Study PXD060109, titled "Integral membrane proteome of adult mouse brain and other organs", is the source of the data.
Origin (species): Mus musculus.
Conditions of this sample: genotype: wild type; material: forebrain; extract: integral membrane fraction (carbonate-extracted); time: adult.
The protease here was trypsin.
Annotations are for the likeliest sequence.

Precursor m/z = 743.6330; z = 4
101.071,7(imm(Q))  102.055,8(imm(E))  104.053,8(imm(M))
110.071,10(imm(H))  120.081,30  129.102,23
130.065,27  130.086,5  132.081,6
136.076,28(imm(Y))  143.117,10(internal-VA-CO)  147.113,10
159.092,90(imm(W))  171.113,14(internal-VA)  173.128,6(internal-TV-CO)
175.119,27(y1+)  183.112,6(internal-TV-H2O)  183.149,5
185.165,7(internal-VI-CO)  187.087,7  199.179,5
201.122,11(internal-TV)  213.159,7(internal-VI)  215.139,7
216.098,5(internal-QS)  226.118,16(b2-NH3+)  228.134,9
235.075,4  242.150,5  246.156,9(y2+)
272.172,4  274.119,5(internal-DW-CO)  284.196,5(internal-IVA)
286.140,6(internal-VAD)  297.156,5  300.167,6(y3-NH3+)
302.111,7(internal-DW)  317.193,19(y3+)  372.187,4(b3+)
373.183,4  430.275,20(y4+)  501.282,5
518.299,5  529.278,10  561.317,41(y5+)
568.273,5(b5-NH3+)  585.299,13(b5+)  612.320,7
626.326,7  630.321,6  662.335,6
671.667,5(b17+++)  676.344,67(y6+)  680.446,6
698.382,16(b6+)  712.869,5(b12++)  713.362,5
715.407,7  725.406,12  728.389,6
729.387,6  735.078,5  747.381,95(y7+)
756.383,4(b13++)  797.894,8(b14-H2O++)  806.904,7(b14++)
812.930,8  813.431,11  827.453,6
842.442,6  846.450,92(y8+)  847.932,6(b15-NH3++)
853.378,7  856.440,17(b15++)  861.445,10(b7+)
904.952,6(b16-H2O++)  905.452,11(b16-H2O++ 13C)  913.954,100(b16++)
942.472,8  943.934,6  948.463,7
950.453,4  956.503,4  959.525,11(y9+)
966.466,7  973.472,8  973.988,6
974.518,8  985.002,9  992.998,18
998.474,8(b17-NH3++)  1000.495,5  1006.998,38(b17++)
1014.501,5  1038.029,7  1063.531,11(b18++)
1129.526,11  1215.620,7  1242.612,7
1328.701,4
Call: NKENVIYLANHQSTVDWIVADMLAAR 0.98
Error: +0.2 ppm
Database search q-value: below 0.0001
Protein's organism: Mus musculus